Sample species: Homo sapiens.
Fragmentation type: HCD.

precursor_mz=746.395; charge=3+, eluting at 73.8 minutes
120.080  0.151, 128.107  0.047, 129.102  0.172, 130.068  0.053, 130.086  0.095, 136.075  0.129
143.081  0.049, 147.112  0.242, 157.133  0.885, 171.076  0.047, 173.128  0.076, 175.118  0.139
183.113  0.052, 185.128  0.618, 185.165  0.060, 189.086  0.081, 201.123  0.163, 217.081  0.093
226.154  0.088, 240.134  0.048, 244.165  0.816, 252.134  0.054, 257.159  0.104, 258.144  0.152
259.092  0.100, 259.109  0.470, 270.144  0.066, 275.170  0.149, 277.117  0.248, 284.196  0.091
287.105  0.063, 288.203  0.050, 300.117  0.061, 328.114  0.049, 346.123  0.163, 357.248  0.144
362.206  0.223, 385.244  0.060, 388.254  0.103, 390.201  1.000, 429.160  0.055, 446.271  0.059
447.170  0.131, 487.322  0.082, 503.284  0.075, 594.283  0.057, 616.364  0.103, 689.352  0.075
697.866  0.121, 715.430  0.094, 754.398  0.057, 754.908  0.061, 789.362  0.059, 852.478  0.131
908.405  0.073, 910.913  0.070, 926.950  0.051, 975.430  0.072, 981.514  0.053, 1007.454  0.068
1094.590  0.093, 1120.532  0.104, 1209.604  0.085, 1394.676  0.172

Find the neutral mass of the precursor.
M = (m/z − 1.00728) × 3 = 2236.163 Da.

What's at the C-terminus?
Lysine, written K.

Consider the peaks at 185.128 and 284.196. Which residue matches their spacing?
Observed difference: 99.068. Matching residue: valine (V). Residue mass: 99.068.

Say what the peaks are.
- y1 +K, 147.112
- y2 +Q, 275.170
- y3 +L, 388.254
- y4 +V, 487.322
- y4 2+, 244.165
- y5 +E, 616.364
- y6 +V, 715.430
- y12 2+, 697.866
- b2 +AI, 185.128
- b3 +V, 284.196
- b4 +T, 385.244
- y1-H2O, 129.102
- y1-NH3, 130.086
- y2-H2O, 257.159
- y2-NH3, 258.144
- y12-NH3 2+, 689.352
- a2, 157.133
- a4, 357.248
- int. TS-H2O, 171.076
- int. VT-CO, 173.128
- int. VT-H2O, 183.113
- int. TS, 189.086
- int. VT, 201.123
- int. SE, 217.081
- int. EE, 259.092
- int. SEE-H2O, 328.114
- int. SEE, 346.123
- int. TSEE, 447.170

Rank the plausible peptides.
AIVTSEELGQDLEHVEVLQK [very high]